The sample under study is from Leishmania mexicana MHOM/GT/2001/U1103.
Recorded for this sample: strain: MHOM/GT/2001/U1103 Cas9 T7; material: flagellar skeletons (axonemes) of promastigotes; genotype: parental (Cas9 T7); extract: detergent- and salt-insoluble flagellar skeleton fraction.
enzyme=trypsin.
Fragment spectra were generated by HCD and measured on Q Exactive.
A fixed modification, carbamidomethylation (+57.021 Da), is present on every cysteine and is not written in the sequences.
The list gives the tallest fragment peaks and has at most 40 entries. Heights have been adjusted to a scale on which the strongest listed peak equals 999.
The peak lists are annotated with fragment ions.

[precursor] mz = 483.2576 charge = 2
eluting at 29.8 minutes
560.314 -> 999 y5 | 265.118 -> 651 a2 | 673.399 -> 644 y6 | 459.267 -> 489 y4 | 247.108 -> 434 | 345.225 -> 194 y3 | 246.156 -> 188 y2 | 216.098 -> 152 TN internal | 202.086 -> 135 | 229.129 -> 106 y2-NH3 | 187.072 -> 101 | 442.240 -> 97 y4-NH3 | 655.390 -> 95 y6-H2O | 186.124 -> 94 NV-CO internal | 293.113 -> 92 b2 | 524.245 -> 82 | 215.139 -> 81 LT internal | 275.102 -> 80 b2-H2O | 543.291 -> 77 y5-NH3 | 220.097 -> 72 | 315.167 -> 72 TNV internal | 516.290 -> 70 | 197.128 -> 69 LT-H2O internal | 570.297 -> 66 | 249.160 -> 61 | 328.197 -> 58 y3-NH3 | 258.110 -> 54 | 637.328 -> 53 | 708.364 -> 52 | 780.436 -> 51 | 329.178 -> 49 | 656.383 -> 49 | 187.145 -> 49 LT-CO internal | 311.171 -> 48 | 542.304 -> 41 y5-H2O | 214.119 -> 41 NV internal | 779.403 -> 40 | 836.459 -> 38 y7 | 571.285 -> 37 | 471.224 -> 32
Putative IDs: {"EYLTNVAR": "99%"}
Mods: none; Calculated mass: 964.4978 Da; Error: +3.0 ppm; Bonds covered: 6 of 7; Protein match: Chaperonin TCP20 (LMXM_13_1660, E9APJ0); Organism: Leishmania mexicana; Neutral mass: 964.501 Da
Probably mixed in: DAAALYADR, charge 2, m/z 483.24; its peaks: b2 = 187.07, b3 = 258.11, y4 = 524.25, y5 = 637.33, y6 = 708.36, y7 = 779.40